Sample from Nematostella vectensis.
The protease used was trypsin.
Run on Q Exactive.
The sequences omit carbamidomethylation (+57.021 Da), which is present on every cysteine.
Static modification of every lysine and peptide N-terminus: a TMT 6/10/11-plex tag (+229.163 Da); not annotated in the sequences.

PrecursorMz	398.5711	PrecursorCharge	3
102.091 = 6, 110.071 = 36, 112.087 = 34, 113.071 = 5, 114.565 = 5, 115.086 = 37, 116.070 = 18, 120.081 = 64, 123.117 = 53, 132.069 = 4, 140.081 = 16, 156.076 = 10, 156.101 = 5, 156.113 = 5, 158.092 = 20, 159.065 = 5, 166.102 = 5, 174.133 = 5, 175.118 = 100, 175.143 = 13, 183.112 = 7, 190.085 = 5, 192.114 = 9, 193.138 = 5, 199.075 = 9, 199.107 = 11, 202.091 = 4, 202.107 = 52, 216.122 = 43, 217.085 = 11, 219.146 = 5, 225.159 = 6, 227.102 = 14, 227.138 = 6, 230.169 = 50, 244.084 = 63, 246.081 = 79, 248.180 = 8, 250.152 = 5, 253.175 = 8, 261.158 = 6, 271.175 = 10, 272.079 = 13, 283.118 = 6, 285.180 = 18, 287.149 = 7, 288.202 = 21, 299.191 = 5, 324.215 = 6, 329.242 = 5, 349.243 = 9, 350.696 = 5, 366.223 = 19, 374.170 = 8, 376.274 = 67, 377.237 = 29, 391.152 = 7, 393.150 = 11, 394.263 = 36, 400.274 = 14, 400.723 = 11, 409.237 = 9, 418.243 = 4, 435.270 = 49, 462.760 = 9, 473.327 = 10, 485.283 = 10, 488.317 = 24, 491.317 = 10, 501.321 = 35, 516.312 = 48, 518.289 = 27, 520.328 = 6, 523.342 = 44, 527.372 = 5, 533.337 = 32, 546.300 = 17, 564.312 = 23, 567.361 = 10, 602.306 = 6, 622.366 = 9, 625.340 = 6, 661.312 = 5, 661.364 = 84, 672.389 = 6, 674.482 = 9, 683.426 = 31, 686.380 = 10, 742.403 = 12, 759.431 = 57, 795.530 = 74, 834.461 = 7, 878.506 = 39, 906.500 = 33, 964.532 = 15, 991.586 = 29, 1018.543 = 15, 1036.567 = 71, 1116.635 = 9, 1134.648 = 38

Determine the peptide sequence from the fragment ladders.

The precursor at m/z 398.5711, charge 3+, has a neutral mass of 1192.691 Da.

y series, read from the C-terminus, starting from water plus a proton (19.018):
y1 175.118: +156.100 = R
y2 288.202: +113.084 = L/I
y3 435.270: +147.068 = F
y4 564.312: +129.042 = E
y5 661.364: +97.052 = P
What remains between the final y ion and the whole peptide (MH+)? 532.33 = maybe F + R, after taking off the terminal +229.16; order not shown

b ions, from the N-terminus, starting at a proton (1.007):
b1 377.237: +376.230 = F with the terminal +229.16
b2 533.337: +156.100 = R
b4 759.431: +226.094 = maybe E + P; order not shown
b5 906.500: +147.069 = F
Last b -> MH+ - H2O (whole peptide): 269.19 = maybe L/I + R; order not shown

Spectrum assigned to FRPEFLR (calc. 1192.692 Da). The ladders do not distinguish L from I.

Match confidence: almost certain, 99%
Annotated peaks: 112.09 -> imm. R-NH3, 120.08 -> imm. F, 158.09 -> y1-NH3, 175.12 -> y1, 230.17 -> intact tag, 271.18 -> y2-NH3, 288.20 -> y2, 349.24 -> a1, 374.17 -> internal PEF, 377.24 -> b1, 400.72 -> y6-NH3 2+, 409.24 -> y6 2+, 418.24 -> y3-NH3, 435.27 -> y3, 516.31 -> b2-NH3, 533.34 -> b2, 546.30 -> y4-H2O, 564.31 -> y4, 661.36 -> y5, 742.40 -> b4-NH3, 759.43 -> b4, 878.51 -> a5, 906.50 -> b5